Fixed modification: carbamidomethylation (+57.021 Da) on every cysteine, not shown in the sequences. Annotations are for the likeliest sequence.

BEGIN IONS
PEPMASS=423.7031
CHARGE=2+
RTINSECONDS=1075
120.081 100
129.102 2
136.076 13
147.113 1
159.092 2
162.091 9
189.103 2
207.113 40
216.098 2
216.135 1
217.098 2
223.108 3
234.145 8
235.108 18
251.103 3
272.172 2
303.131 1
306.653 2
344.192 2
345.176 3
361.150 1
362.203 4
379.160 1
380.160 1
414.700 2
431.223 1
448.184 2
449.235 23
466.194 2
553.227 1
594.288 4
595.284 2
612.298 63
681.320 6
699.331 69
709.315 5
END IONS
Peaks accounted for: 147.113 = y1 | 234.145 = y2 | 362.203 = y3 | 449.235 = y4 | 612.298 = y5 | 306.653 = y5^2 | 699.331 = y6 | 235.108 = b2 | 129.102 = y1-18 | 216.135 = y2-18 | 344.192 = y3-18 | 345.176 = y3-17 | 431.223 = y4-18 | 594.288 = y5-18 | 681.320 = y6-18 | 217.098 = b2-18 | 380.160 = b3-18 | 207.113 = a2 | 414.700 = precursor-18^2 | 216.098 = SQ internal | 223.108 = SY-28 internal | 251.103 = SY internal | 303.131 = SQS internal | 361.150 = YSQ-18 internal | 379.160 = YSQ internal | 466.194 = SYSQ internal | 120.081 = imm(F) | 136.076 = imm(Y)
Possible peptides:
1) FSYSQSK - near certain, 99%
PTMs: none
Formula: C38H55N9O13
Calculated mass: 845.3919 Da
Precursor mass error: -0.3 ppm
Bonds covered: 6 of 6
Measured neutral mass: 845.392 Da

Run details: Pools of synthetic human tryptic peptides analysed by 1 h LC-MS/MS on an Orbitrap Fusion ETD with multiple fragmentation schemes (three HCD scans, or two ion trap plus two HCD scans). Sample conditions: run type: standard. The data were collected using HCD fragmentation. Origin: chemical peptide synthesis.